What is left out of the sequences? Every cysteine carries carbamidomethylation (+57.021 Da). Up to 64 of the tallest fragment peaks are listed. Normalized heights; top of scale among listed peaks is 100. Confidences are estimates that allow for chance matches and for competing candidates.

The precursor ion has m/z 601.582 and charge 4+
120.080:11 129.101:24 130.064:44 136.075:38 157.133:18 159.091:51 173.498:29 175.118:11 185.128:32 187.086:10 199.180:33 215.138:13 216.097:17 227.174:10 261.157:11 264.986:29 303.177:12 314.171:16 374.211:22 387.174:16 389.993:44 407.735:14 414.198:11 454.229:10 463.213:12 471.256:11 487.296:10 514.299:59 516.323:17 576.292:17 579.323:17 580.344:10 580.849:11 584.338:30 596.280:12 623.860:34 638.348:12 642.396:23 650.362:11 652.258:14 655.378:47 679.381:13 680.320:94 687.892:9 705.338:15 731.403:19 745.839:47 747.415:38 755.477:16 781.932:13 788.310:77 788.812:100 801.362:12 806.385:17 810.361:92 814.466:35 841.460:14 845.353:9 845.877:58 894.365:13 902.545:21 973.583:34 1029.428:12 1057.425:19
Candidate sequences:
- KIDNIAWTSQSSVAFIKPGVNK: 99%
Mods: none | Formula: C109H175N29O32 | Calculated mass: 2402.2958 Da | Explained intensity: 30% | From protein: SLAM family member 5 (Cd84, Q18PI6) | Organism: Mus musculus | Measured neutral mass: 2402.299 Da
Peak assignments:
- 120.080: Imm-F
- 129.101: y1-H2O
- 159.091: Imm-W
- 261.157: y2
- 414.198: int. DNIA
- 454.229: b4-NH3
- 471.256: b4
- 487.296: y9 2+
- 514.299: y5
- 580.344: y11 2+
- 580.849: y11 2+ M+1
- 584.338: b5
- 623.860: y12 2+
- 638.348: b6-NH3
- 642.396: y6
- 655.378: b6
- 679.381: y13-NH3 2+
- 687.892: y13 2+
- 731.403: y14 2+
- 755.477: y7
- 781.932: y15 2+
- 841.460: b7
- 902.545: y8
- 973.583: y9

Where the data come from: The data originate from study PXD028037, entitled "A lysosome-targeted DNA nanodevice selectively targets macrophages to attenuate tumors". Organism(s): Mus musculus. Proteins were proteolysed with trypsin. Instrument: Orbitrap Fusion Lumos; fragmentation: HCD.